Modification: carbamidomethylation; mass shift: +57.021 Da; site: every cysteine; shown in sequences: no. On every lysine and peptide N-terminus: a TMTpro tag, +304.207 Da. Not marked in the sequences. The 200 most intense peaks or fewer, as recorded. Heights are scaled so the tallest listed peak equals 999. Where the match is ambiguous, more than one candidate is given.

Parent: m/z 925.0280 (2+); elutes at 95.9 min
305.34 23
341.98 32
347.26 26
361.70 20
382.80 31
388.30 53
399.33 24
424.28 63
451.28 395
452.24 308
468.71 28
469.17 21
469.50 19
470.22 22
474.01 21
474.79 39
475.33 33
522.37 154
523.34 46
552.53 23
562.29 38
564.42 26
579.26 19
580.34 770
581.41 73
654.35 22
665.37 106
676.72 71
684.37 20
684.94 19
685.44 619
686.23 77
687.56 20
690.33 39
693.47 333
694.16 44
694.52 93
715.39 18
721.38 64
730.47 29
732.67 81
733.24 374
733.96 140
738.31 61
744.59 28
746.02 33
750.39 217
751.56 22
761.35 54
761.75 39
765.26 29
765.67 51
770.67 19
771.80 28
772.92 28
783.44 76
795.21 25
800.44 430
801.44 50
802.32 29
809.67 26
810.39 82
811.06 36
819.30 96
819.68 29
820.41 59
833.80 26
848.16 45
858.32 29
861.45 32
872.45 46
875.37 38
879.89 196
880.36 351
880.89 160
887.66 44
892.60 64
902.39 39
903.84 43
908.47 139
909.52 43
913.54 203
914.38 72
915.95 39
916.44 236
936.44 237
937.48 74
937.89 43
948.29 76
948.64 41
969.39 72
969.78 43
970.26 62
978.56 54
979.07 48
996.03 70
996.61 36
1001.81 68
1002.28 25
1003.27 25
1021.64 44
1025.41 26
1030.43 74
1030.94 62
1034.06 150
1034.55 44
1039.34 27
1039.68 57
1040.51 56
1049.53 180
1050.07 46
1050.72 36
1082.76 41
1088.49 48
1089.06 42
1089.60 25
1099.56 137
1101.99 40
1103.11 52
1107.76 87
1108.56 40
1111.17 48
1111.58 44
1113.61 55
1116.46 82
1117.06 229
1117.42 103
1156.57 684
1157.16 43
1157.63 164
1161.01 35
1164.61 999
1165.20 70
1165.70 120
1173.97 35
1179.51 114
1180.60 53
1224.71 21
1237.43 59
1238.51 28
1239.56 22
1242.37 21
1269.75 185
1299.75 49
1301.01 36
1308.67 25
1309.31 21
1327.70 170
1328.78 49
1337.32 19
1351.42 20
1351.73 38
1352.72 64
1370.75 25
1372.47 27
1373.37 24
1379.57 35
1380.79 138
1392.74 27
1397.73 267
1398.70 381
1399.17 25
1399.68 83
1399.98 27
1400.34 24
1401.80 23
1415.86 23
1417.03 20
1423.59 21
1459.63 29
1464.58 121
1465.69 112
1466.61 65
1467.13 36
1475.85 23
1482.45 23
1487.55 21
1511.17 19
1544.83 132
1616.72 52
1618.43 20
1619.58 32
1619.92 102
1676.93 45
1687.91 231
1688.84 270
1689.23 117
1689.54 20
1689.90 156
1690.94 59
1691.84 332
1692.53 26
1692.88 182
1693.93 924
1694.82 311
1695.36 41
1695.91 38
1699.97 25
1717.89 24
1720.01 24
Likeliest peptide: FQLGWLDYAK (99%)
Formula: C77[13C]14H135N15[15N]4O21; Calculated mass: 1848.0431 Da; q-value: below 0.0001; Protein match: Putative secreted protease (KY5_3060c, A0A291Q939); Neutral mass: 1848.041 Da
Identified fragments: y1 +K 451.28, y2 +A 522.37, y3 +Y 685.44, y4 +D 800.44, y5 +L 913.54, y6 +W 1099.56, y7 +G 1156.57, y8 +L 1269.75, y9 +Q 1397.73, b2 +FQ 580.34, b3 +L 693.47, b4 +G 750.39, b5 +W 936.44, b6 +L 1049.53, b7 +D 1164.61, b8 +Y 1327.70, b9 +A 1398.70, y4-NH3 783.44, b2-H2O 562.29, a1 424.28, a3 665.37, a5 908.47, b9-H2O or y9-NH3 1380.79, y2 iso1 523.34, b2 iso1 581.41, b4 iso1 751.56, y4 iso1 801.44, y5 iso1 914.38, b5 iso1 937.48, b8 iso1 1328.78

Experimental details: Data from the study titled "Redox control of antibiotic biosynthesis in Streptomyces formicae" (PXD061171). Sampled organism(s): Streptomyces formicae. The proteins underwent trypsin digestion. MS/MS on Orbitrap Eclipse, fragmentation by CID. Fragment masses are of low resolution, good to about 0.5 m/z.